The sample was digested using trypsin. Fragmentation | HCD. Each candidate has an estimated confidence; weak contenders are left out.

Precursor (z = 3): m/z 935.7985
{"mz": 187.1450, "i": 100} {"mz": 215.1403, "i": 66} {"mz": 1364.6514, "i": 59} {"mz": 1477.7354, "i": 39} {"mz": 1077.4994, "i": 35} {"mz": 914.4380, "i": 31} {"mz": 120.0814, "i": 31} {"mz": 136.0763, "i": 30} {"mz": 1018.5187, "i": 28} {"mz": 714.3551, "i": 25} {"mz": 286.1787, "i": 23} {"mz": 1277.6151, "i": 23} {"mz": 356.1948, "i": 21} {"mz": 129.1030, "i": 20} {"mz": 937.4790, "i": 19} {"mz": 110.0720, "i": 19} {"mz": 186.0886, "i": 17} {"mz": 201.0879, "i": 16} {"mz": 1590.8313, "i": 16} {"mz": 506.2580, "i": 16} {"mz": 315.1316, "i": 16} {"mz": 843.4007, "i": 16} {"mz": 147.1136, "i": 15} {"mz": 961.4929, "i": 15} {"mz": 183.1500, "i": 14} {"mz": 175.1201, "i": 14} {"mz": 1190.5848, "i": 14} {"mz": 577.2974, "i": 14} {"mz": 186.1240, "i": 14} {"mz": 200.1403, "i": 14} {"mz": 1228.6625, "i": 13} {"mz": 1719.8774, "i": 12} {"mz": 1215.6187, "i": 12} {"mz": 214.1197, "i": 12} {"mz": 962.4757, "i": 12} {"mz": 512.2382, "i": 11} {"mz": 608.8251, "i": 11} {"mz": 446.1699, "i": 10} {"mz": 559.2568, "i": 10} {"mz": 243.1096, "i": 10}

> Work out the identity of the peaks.
y1 (147.1136); y5 (506.2580); y6 (577.2974); y7 (714.3551); y8 (843.4007); y9 (914.4380); y10 (1077.4994); y11 (1190.5848); y12 (1277.6151); y13 (1364.6514); y14 (1477.7354); y15 (1590.8313); y16 (1719.8774); b2 (215.1403); b3 (286.1787); y1-18 (129.1030); b5-17 (512.2382); b10-18 (937.4790); a2 (187.1450); int. NA (186.0886); int. AE (201.0879); int. NAG (243.1096); int. AEN (315.1316); int. NAGL (356.1948); int. NAME (446.1699); H immonium (110.0720); Y immonium (136.0763)

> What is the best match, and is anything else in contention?
TLAENAGLNAMEIISSLYAEHASGNTK
Probability correct: 0.99
Other contenders: none close

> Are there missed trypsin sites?
Count: 0.

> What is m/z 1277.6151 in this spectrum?
The annotation at m/z 1277.6151 is y12, which stands for the last 12 residues (SLYAEHASGNTK), charge 1+.

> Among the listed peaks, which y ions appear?
y1, y5, y6, y7, y8, y9, y10, y11, y12, y13, y14, y15 and y16.

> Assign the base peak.
The ion a2 gives the peak at m/z 187.1450; it corresponds to the first 2 residues (TL), charge 1+, minus CO.